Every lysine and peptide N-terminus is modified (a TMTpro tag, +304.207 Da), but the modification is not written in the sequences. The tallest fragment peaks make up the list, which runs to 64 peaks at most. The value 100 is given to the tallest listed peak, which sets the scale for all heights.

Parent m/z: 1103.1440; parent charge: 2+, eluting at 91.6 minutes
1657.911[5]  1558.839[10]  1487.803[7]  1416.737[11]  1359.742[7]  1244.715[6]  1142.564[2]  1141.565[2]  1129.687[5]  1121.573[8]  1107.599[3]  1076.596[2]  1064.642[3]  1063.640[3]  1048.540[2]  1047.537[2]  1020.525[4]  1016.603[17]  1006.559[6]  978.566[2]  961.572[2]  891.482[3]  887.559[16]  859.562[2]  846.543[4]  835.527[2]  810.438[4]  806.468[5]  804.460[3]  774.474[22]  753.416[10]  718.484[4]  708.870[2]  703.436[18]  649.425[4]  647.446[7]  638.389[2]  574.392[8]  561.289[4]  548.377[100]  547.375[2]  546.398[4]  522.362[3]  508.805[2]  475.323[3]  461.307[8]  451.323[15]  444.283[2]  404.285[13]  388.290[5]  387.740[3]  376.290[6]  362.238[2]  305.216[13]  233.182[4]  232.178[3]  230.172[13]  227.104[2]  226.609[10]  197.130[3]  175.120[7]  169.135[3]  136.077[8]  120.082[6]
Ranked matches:
  VGLEAIELDDGAAVPK, 99%
Modified residues: only the fixed ones
Chemical formula: C86[13C]14H167N19[15N]4O31
Theoretical neutral mass: 2204.2549 Da
Error: +8.4 ppm
Cleavages seen: 14 of 15
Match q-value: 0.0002
Protein: Synaptic vesicle 2-related protein (Svop, Q8BFT9)
Position in protein: 43-58
Organism: Mus musculus
Measured neutral mass: 2204.273 Da
Order not fixed by the main ion series: G11-A12
Ion assignments: y1 at 451.323, y2 at 548.377, y3 at 647.446, y4 at 718.484, y6 at 846.543, y7 at 961.572, y8 at 1076.596, b1 at 404.285, b2 at 461.307, b3 at 574.392, b4 at 703.436, b5 at 774.474, b6 at 887.559, b7 at 1016.603, b8 at 1129.687, b9 at 1244.715, b10 at 1359.742, b12 at 1487.803, b13 at 1558.839, b14 at 1657.911, a1 at 376.290, a3 at 546.398, a6 at 859.562, internal VP-CO at 169.135, internal VP at 197.130, whole tag at 305.216

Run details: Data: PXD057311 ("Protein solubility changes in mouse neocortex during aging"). In terms of species, the sample is from Mus musculus. Conditions of this sample: run type: fraction series; material: neocortex; fraction: basic pH fraction 64. Enzyme used for proteolysis: trypsin. The mass spectrometer used was Orbitrap Exploris 480, with HCD as the fragmentation method.